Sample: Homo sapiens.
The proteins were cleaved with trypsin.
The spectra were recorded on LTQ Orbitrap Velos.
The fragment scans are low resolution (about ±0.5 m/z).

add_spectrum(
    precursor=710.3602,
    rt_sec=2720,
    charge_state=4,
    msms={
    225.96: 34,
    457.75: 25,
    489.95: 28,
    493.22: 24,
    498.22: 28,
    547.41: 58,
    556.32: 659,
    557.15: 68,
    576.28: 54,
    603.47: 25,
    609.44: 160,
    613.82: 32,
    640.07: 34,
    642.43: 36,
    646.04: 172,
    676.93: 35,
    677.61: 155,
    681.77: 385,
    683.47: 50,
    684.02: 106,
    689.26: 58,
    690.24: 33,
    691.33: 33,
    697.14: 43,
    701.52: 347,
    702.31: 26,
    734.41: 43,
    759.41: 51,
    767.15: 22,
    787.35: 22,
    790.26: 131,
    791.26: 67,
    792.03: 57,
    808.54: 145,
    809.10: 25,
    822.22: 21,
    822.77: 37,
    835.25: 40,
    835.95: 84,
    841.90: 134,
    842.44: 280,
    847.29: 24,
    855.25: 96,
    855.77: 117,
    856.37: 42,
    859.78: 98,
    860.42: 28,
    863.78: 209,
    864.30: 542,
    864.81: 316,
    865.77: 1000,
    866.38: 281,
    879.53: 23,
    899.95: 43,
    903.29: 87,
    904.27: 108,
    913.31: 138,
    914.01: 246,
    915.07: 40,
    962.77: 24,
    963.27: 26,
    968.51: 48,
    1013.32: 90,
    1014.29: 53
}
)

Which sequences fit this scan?
DKATFTCFVVGSDLKDAHLTWEVAGK, probability 99%

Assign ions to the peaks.
225.96 -> b(2)-H2O, 556.32 -> y(10)++, 609.44 -> y(17)+++, 646.04 -> b(18)+++ or b(6)-H2O, 689.26 -> y(6), 690.24 -> y(6) isotope, 767.15 -> b(7), 790.26 -> y(7), 791.26 -> y(7) isotope, 808.54 -> y(22)+++, 835.25 -> y(15)++, 863.78 -> y(16)++, 864.81 -> b(16)++, 865.77 -> y(24)+++, 899.95 -> b(17)++, 903.29 -> y(8), 913.31 -> y(17)++, 968.51 -> b(18)++, 1013.32 -> b(9), 1014.29 -> b(9) isotope

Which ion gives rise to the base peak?
The ion y(24)+++ gives the peak at m/z 865.77; it corresponds to the last 24 residues (ATFTCFVVGSDLKDAHLTWEVAGK), charge 3+.

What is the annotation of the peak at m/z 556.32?
The m/z 556.32 peak is y(10)++, meaning the last 10 residues (AHLTWEVAGK), charge 2+.

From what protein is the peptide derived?
Immunoglobulin delta heavy chain (P0DOX3), residues 313 to 338 (shared; other genes: 1).